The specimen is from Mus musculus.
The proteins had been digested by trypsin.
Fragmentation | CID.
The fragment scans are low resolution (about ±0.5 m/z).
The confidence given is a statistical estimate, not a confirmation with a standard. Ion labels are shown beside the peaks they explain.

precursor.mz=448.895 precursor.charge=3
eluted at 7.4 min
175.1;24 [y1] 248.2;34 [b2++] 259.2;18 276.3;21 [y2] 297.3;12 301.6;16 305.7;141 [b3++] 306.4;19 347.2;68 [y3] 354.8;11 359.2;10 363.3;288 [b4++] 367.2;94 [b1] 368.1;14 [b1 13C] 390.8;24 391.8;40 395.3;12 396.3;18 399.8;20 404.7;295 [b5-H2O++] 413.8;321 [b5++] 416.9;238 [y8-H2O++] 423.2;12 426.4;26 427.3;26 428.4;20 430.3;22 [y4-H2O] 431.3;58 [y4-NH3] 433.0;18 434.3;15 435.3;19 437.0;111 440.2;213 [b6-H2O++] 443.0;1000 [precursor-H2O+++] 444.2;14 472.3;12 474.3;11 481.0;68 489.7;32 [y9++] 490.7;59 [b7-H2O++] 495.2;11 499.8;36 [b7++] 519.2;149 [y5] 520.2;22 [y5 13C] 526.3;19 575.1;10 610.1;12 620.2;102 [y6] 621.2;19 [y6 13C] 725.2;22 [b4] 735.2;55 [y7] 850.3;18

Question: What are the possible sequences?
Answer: [TMT6plex]-HQDDTATATR
Assignment confidence: very strong

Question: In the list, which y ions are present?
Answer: y1, y2, y3, y5, y6, y7 and y9.

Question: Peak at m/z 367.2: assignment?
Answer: Identity of m/z 367.2: b1 - the first residue (H), charge 1+.

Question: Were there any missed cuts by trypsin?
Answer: Count: 0.